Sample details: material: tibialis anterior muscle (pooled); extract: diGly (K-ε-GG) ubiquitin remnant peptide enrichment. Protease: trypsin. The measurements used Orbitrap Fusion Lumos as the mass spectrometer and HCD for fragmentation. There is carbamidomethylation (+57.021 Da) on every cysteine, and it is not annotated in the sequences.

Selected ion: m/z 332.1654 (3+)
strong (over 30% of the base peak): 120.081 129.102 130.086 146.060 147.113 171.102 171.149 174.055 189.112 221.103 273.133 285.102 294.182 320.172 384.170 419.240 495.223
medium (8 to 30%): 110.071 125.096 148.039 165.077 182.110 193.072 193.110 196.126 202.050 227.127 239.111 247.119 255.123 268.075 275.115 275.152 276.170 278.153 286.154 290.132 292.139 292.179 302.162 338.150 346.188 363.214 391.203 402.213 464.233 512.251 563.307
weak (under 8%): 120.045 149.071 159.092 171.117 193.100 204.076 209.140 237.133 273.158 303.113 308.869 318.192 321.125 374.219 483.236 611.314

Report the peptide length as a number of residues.
A total of 7 residues.

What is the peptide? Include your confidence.
M(+15.99)HVVW(+31.99)FK
Confidence: 0.85
Other contenders: another sequence or form, 0.15

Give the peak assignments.
  221.10 b2-CH4SO
  147.11 y1
  320.17 b3-CH4SO
  294.18 y2
  120.08 Imm-F
  129.10 y1-H2O
  130.09 y1-NH3
  285.10 b2
  384.17 b3
  495.22 y3-NH3
  419.24 b4-CH4SO
  512.25 y3
  110.07 Imm-H
  276.17 y2-H2O
  159.09 Imm-W
  483.24 b4
  611.31 y4

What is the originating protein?
Titin (Ttn, A2ASS6), residues 13391 to 13397.

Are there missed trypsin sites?
The peptide contains none.